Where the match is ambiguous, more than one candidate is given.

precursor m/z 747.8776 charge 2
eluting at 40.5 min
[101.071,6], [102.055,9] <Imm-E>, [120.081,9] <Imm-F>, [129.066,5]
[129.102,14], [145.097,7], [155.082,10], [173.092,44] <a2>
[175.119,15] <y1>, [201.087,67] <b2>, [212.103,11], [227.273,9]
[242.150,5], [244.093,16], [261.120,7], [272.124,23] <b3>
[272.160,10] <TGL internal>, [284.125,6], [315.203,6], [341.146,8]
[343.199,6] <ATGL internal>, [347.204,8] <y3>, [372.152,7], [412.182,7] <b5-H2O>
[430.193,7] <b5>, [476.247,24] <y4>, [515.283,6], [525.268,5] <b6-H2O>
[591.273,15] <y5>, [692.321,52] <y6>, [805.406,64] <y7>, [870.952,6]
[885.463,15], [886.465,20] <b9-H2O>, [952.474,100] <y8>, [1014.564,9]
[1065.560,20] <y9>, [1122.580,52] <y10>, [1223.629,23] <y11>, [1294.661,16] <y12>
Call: AEATGLFLTDETAR (about even, 50%) or AEATGIFLTDETAR (about even, 50%)
The sequence fits with Ile and with Leu.

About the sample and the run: Digested with trypsin. Fragmented using HCD.